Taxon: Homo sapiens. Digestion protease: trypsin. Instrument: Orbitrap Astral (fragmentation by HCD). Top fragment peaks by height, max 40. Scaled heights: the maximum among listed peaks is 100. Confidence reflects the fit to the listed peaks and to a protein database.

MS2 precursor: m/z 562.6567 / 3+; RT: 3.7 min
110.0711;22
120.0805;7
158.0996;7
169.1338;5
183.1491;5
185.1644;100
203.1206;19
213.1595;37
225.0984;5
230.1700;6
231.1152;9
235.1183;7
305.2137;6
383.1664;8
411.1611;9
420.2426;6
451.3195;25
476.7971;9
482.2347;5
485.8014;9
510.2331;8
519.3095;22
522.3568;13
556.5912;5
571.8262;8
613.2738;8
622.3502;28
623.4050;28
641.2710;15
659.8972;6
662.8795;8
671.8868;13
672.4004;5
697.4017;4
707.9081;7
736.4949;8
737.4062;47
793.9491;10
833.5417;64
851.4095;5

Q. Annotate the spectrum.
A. y1 +K[TMTpro] 451.3195 | y2 +A 522.3568 | y3 +T 623.4050 | y4 +I 736.4949 | y5 +P 833.5417 | y6(2+) +H 485.8014 | y8(2+) +GD 571.8262 | y9(2+) +T 622.3502 | y10(2+) +V 671.8868 | y11(2+) +M 737.4062 | y12(2+) +I 793.9491 | b2 +VI 213.1595 | y6-H2O(2+) 476.7971 | y10-H2O(2+) 662.8795 | a2 185.1644 | MV-CO internal 203.1206 | MV internal 231.1152 | HP internal 235.1183 | TGDH internal 411.1611 | immonium H 110.0711 | cleaved tag 305.2137

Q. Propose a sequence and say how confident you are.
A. VIMVTGDHPITAK[TMTpro]
Match probability: 0.99
Alternative assignments: n/a

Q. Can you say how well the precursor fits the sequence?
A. With a calculated m/z of 562.6575, the error comes to -1.4 ppm.

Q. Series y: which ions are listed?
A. y1, y2, y3, y4, y5, y6, y8, y9, y10, y11 and y12.

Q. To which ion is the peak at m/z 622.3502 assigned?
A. m/z 622.3502 = y9(2+); the last 9 residues (TGDHPITAK), charge 2+.

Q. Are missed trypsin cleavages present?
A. No.